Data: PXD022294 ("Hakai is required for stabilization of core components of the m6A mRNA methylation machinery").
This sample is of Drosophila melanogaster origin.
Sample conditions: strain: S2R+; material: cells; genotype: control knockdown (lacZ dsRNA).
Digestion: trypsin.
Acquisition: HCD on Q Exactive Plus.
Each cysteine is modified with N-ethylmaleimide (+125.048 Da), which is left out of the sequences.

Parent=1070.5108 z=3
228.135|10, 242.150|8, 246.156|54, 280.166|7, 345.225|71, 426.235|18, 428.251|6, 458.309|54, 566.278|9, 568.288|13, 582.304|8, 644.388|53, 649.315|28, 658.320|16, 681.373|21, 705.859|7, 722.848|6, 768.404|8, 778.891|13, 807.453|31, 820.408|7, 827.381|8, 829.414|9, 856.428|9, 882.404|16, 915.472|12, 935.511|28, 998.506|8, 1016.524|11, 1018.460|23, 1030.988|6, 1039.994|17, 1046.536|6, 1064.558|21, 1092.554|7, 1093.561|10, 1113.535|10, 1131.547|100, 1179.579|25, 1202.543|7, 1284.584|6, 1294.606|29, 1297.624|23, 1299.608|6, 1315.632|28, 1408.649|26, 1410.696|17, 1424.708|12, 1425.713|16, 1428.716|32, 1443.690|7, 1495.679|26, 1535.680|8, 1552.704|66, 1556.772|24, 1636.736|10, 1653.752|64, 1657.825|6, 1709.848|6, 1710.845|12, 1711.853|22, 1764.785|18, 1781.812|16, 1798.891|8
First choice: IPAYHVSFTDPSLQTGSNDDEQYWIVAR
Probability: 0.99
Formula: C144H209N37O47 | Error: +0.1 ppm | Neutral mass: 3208.511 Da
Explained peaks: 242.150 [int. LQ]; 246.156 [y2]; 345.225 [y3]; 426.235 [int. PSLQ]; 458.309 [y4]; 566.278 [b10++]; 568.288 [int. PAYHV]; 582.304 [b5]; 644.388 [y5]; 649.315 [b12-H2O++]; 658.320 [b12++]; 681.373 [b6]; 705.859 [b13-H2O++]; 768.404 [b7]; 778.891 [b14++]; 807.453 [y6]; 820.408 [b15-H2O++]; 827.381 [y14++]; 829.414 [b15++]; 882.404 [y15-H2O++]; 915.472 [b8]; 935.511 [y7]; 998.506 [b9-H2O]; 1016.524 [b9]; 1030.988 [y18-H2O++]; 1039.994 [y18++]; 1046.536 [y8-H2O]; 1064.558 [y8]; 1113.535 [b10-H2O]; 1131.547 [b10]; 1179.579 [y9]; 1294.606 [y10]; 1297.624 [b12-H2O]; 1315.632 [b12]; 1408.649 [y11]; 1410.696 [b13-H2O]; 1428.716 [b13]; 1495.679 [y12]; 1535.680 [y13-NH3]; 1552.704 [y13]; 1556.772 [b14]; 1636.736 [y14-NH3]; 1653.752 [y14]; 1657.825 [b15]; 1764.785 [y15-NH3]; 1781.812 [y15]